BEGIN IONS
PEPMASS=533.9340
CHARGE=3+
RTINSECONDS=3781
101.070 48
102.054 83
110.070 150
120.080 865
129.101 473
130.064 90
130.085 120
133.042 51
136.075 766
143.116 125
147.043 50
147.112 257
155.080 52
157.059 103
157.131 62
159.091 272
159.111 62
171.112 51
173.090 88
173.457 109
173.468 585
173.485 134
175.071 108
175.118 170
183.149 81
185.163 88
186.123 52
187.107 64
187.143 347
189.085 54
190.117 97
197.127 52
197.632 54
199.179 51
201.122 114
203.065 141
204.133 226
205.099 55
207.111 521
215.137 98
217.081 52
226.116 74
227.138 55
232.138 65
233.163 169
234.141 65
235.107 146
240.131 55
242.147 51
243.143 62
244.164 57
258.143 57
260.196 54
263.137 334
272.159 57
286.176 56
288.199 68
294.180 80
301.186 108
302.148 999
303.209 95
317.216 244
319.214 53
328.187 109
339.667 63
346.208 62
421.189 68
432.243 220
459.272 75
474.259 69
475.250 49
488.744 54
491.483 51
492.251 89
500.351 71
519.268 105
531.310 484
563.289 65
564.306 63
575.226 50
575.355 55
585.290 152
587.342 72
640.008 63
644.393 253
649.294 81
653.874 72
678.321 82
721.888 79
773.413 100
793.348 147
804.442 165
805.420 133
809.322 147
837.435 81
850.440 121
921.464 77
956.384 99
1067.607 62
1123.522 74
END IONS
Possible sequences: {"SFNKGDC(+57.02)FIVDLGK": 0.99}
Elemental formula: C71H110N18O22S
Calculated mass: 1598.7763 Da
Share of listed intensity explained: 33%
Bonds covered: 9 of 13
Ions assigned:
120.080: imm. F
207.111: a2
531.310: y5
129.101: y1-H2O
147.112: y1
644.393: y6
317.216: y3
204.133: y2
432.243: y4
809.322: b7
235.107: b2
130.085: y1-NH3
328.187: int IVD
956.384: b8
649.294: b6
421.189: int C(+57.02)FI
187.107: y2-NH3
159.111: y3^2+
186.123: y2-H2O
133.042: imm. C(cam)
475.250: int FIVD

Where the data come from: Sampled organism(s): Labeo rohita. Sample details: material: intestine tissue; treatment: vehicle (PBS injection); time: 48 hours post infection. Proteolysis was carried out with trypsin. The mass spectrometer used was Orbitrap Fusion, with HCD as the fragmentation method.